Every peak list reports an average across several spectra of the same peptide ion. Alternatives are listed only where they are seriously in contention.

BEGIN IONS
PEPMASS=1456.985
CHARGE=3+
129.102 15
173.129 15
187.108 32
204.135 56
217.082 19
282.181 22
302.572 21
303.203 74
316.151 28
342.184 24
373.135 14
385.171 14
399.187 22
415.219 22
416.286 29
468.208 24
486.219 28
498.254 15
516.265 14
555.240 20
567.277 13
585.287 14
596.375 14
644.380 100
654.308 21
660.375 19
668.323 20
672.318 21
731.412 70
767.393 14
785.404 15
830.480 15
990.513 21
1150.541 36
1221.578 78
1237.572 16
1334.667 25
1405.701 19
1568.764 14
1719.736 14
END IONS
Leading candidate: VSIDTSSLQYENDDLM(ox)RPDFNNDDYAIAC(cam)C(cam)VSPMIVGK
Conf.: 90%
Lower-ranked matches: none found
Mods: oxidation on M16, carbamidomethylation on C29 and carbamidomethylation on C30; Elemental formula: C184H286N48O67S4; Matched intensity: 74%; Bonds covered: 16 of 37; Taxon: Escherichia coli
Annotated peaks: 129.102 is y1-18, 187.108 is b2, 204.135 is y2, 217.082 is int. DT, 282.181 is b3-18, 303.203 is y3, 316.151 is int. SID, 342.184 is int. PMI, 415.219 is b4, 416.286 is y4, 498.254 is b5-18, 516.265 is b5, 585.287 is b6-18, 644.380 is y6, 672.318 is b7-18, 731.412 is y7, 785.404 is b8-18, 830.480 is y8, 990.513 is y9, 1150.541 is y10, 1221.578 is y11, 1334.667 is y12, 1405.701 is y13, 1568.764 is y14, 1719.736 is y29^2

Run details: Source organism: Escherichia coli. These are HCD spectra.